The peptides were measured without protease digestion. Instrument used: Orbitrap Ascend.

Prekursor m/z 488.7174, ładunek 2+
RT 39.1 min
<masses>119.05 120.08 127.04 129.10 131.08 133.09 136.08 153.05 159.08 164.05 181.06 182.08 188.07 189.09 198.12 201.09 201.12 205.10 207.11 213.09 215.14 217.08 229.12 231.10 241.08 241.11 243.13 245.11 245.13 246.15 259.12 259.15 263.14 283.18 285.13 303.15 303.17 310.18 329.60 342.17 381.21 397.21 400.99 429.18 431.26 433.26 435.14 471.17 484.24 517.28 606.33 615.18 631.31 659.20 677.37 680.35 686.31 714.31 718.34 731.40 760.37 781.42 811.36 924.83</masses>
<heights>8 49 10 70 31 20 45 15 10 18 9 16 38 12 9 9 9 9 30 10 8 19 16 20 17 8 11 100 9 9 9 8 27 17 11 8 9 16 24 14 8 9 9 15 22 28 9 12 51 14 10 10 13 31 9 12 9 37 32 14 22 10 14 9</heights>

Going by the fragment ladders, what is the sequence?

The precursor ion (m/z 488.7174, charge 2+) has a neutral mass of 975.420 Da.

Starting from water plus a proton (19.018), the y series reads from the C-terminus:
y1 182.08: +163.06 = Y
y2 310.18: +128.10 = K
y3 397.21: +87.03 = S
y4 484.24: +87.03 = S
y5 631.31: +147.07 = F
y6 718.34: +87.03 = S
Remaining mass between the last y ion and MH+: 258.09 = perhaps E + E

Result: (258.09 Da)SFSSKY, incomplete where a mass is shown.

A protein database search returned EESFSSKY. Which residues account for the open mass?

258.09: EE, 258.085 by calculation
Whole peptide: calculated 975.419 Da, measured 975.420.

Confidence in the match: very high
Fragment matches:
182.08,y1
310.18,y2
397.21,y3
484.24,y4
631.31,y5
718.34,y6
241.08,b2-H2O
231.10,a2
303.17,int(SSK)
120.08,imm(F)
136.08,imm(Y)